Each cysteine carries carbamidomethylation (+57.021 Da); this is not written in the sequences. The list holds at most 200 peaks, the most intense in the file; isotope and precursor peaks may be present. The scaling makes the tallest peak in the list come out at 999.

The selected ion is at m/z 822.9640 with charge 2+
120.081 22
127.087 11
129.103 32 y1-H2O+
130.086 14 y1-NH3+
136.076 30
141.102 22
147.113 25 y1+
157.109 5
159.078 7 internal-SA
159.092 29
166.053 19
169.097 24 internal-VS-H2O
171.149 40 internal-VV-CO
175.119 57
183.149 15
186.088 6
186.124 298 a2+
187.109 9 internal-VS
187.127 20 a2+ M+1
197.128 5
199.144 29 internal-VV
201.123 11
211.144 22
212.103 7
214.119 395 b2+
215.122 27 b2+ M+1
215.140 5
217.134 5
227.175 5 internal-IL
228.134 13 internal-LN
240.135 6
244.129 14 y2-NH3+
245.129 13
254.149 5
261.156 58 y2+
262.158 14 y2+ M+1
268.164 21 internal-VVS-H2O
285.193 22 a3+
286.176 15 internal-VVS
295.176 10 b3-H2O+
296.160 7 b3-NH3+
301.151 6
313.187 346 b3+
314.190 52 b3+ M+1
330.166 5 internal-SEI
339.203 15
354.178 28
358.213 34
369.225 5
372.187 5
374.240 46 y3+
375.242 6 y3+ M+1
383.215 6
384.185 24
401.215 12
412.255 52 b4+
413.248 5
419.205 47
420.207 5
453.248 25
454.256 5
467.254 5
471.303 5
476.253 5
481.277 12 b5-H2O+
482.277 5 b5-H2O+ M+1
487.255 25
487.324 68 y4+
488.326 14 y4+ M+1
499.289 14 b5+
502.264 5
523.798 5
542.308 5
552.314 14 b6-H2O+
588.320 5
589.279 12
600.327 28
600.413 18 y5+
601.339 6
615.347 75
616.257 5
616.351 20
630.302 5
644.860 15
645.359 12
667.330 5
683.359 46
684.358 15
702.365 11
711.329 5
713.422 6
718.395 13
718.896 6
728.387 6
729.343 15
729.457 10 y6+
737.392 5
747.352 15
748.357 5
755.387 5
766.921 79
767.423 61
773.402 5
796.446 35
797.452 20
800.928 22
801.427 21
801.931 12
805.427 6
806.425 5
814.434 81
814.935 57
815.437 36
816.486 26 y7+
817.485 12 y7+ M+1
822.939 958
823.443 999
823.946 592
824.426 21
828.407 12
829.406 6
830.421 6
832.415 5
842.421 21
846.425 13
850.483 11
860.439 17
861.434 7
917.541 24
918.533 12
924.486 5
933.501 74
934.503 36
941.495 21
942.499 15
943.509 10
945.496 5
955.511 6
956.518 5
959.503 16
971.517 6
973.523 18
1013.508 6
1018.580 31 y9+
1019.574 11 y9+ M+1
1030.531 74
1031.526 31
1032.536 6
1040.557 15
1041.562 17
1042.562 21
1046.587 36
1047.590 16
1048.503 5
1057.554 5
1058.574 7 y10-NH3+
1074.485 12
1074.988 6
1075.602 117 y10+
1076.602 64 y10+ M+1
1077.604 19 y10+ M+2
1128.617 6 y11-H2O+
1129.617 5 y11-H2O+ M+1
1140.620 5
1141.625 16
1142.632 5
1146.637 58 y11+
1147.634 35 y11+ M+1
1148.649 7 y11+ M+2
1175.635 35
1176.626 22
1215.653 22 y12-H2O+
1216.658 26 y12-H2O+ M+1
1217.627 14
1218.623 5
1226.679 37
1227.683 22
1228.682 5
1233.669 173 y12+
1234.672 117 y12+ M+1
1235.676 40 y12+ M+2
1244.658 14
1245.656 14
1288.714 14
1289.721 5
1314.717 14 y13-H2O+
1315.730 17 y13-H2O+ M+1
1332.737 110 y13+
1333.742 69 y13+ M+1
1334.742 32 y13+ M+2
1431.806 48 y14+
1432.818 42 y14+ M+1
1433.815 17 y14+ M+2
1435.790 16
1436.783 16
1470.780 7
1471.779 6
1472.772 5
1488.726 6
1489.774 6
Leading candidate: NVVVSAGTTSEILLNK
ID confidence: 0.99
PTMs: none
Elemental formula: C71H125N19O25
Calculated monoisotopic mass: 1643.9094 Da
Precursor mass error: +2.5 ppm
Cleavages seen: 13 of 15
Neutral mass: 1643.913 Da

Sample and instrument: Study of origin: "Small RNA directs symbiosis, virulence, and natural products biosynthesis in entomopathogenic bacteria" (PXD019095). Origin (species): Photorhabdus laumondii. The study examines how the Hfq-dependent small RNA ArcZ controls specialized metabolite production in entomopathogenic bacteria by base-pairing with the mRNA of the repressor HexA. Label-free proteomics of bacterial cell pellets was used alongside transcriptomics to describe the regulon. The digest was prepared with trypsin. Measured on Q Exactive.